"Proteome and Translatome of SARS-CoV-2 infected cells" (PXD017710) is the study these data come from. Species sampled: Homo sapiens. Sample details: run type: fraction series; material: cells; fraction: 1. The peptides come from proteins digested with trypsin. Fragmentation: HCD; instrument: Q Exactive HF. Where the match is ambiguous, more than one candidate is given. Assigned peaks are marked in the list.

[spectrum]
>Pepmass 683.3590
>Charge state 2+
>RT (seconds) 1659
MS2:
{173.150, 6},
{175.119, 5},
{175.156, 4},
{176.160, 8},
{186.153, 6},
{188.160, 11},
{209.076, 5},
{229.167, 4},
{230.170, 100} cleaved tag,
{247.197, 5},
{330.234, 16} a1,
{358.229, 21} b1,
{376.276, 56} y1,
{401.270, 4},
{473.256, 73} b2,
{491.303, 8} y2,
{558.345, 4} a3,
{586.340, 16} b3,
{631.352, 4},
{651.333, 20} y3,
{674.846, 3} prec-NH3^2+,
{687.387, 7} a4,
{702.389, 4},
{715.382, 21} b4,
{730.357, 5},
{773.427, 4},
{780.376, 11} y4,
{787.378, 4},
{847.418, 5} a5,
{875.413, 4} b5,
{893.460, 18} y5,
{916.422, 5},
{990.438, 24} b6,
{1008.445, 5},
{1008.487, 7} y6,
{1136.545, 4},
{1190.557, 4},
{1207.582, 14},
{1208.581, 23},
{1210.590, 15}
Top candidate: [+229.1629]-QDLEC[+57.0215]DK[+229.1629] - 99%
Modified residues: a TMT 6/10/11-plex tag on the N-terminus, carbamidomethylation on C5 and a TMT 6/10/11-plex tag on K7
Precursor mass error: +1.7 ppm
Share of listed intensity explained: 73%
Cleavages seen: 6 of 6
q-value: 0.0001
Order taken from the database: none
Probably mixed in: [+229.1629]-EGQGEGETQEAAAATAAAR (3+), giving y1 175.119, y7 631.352, y8 702.389, b5 730.357, y9 773.427, b6 787.378, b7 916.422